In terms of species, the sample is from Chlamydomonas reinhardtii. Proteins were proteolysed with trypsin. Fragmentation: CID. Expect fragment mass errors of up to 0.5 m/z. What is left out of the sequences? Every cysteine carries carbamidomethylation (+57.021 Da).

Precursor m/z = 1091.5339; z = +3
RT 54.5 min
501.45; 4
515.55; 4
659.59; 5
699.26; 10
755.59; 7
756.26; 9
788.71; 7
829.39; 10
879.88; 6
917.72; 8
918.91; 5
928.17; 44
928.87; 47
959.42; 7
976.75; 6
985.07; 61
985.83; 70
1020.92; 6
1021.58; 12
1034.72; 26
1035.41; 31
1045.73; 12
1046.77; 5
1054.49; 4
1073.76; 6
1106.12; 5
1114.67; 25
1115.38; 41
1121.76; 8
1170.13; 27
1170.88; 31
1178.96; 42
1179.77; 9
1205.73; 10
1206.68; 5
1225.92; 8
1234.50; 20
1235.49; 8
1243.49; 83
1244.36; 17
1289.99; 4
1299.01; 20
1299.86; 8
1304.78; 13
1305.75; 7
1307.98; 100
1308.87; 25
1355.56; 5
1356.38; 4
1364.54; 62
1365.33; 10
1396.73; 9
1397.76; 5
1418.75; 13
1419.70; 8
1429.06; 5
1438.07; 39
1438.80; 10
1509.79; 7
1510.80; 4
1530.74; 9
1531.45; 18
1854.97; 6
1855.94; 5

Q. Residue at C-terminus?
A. It is lysine (K).

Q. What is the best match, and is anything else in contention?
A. {"LVGEFLEEQCVNPTFICDHPQLMSPLAK": 0.99}

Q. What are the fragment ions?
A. y5 = 515.55; b6 = 659.59; y12++ = 699.26; y13++ = 755.59; b7 = 788.71; y14++ or y21+++ = 829.39; y15++ = 879.88; b8 = 917.72; b8 iso1 = 918.91; y16++ = 928.17; y17++ = 985.07; y18++ = 1034.72; b9 = 1045.73; b9 iso1 = 1046.77; y19++ = 1114.67; y10 = 1121.76; y20++ = 1178.96; b10 = 1205.73; b10 iso1 = 1206.68; y21-H2O++ or y21-NH3++ = 1234.50; y21++ = 1243.49; b11 = 1304.78; b11 iso1 = 1305.75; y22++ = 1307.98; y23++ = 1364.54; y12 = 1396.73; y12 iso1 = 1397.76; b12 = 1418.75; b12 iso1 = 1419.70; y24++ = 1438.07; y13 = 1509.79; y13 iso1 = 1510.80; y26++ = 1530.74; y16 = 1854.97; y16 iso1 = 1855.94